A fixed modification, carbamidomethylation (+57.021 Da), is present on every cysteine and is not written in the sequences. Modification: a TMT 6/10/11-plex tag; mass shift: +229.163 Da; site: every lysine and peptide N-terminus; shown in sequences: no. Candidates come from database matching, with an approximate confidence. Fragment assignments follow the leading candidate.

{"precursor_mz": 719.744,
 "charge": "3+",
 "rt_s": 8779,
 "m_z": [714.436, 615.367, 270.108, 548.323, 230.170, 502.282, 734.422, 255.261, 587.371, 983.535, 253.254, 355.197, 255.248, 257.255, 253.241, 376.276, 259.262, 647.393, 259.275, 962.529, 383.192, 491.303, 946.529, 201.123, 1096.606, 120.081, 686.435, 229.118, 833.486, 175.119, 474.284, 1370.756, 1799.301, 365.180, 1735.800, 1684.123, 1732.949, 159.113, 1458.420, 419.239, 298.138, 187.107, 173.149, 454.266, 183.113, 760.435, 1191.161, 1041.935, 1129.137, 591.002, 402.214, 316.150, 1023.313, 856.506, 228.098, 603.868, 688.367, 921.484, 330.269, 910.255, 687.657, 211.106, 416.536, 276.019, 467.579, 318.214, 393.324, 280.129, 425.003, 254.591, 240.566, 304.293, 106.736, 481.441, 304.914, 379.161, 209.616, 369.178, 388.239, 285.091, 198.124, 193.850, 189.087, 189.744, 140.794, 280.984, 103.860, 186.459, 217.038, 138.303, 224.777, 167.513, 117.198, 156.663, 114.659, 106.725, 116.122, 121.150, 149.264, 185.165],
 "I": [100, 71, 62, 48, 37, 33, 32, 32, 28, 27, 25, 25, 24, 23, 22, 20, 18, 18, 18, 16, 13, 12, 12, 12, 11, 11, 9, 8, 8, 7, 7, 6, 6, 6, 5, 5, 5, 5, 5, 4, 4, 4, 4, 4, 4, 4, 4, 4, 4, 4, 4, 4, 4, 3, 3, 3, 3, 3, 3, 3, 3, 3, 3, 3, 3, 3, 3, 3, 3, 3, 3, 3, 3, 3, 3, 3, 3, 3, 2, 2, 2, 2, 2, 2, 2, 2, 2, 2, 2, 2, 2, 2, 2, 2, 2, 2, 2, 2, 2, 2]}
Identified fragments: int VS-CO = 159.113; int VS = 187.107; int DI-CO = 201.123; int DI = 229.118; whole tag = 230.170; int PGD = 270.108; int EVS-H2O = 298.138; int EVS = 316.150; int VPGD = 369.178; y1 = 376.276; int PGDI = 383.192; b2 = 388.239; a3 = 474.284; y2 = 491.303; b3 = 502.282; y3 = 548.323; a4 = 587.371; b4 = 615.367; y4 = 647.393; a5 = 686.435; b5 = 714.436; y5 = 734.422; y6 = 833.486; y7 = 962.529; b8 = 983.535
Interpretation: ASNLVPGDIVEVSVGDK (99%)
PTMs: only the fixed ones
Molecular formula: C89[13C]8H163N21[15N]2O31
Calculated mass: 2156.2094 Da
Bond coverage: 12 of 16
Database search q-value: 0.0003
Source protein: Calcium-transporting ATPase (MGAL_10B034809, A0A8B6G4E0)
Measured neutral mass: 2156.210 Da
Residues the ladder does not order: A1-S2, P6-D8, I9-V10

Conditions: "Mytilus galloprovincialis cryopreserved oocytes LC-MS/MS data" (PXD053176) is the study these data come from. Source species: Mytilus galloprovincialis. Sample details: material: oocytes; multiplexed conditions: seawater control, DMSO 1.5 M, ethylene glycol 1.5 M, each cryoprotectant with flash freezing or monitored slow freezing; fraction: 4. Peptides were generated by digestion with trypsin. The mass spectrometer used for acquisition was LTQ Orbitrap Elite.